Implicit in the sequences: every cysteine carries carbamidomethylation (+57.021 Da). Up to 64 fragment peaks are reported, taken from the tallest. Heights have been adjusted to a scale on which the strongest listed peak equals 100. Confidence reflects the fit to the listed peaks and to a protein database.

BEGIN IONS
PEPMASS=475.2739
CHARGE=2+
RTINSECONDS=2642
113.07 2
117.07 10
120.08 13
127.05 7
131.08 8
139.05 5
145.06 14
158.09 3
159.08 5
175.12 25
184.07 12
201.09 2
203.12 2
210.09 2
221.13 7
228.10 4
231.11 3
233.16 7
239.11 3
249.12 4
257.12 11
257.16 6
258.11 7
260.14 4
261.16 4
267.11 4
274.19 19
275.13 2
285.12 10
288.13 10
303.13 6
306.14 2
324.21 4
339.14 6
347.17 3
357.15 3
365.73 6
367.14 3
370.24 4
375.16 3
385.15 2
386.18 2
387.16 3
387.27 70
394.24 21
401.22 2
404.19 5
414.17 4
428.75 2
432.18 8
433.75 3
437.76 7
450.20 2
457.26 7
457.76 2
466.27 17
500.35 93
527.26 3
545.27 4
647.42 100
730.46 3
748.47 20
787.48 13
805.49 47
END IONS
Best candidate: GSGTFILVR - high, 99%
Theoretical neutral mass: 948.5393 Da
Share of listed intensity explained: 86%
Bond coverage: 7 of 8
From protein: NFAT activation molecule 1 (NFAM1, Q8NET5)
Order taken from the database: G1-S2
Fragment matches: 117.07 [a_2+], 120.08 [imm(F)], 127.05 [b_2-H2O+], 131.08 [internal-GT-CO], 145.06 [b_2+], 158.09 [y_1-NH3+], 159.08 [internal-GT], 175.12 [y_1+], 184.07 [b_3-H2O+], 221.13 [internal-TF-CO], 231.11 [internal-TF-H2O], 233.16 [internal-FI-CO], 249.12 [internal-TF], 257.16 [y_2-NH3+], 261.16 [internal-FI], 274.19 [y_2+], 275.13 [a_4+], 285.12 [b_4-H2O+], 288.13 [internal-GTF-H2O], 303.13 [b_4+], 306.14 [internal-GTF], 324.21 [y_5++], 365.73 [y_6-H2O++], 370.24 [y_3-NH3+], 387.27 [y_3+], 394.24 [y_7-H2O++], 432.18 [b_5-H2O+], 437.76 [y_8-H2O++], 450.20 [b_5+], 466.27 [prec-H2O++], 500.35 [y_4+], 545.27 [b_6-H2O+], 647.42 [y_5+], 730.46 [y_6-H2O+], 748.47 [y_6+], 787.48 [y_7-H2O+], 805.49 [y_7+]

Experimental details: Species sampled: Homo sapiens. Digested with trypsin. Fragmentation mode: HCD.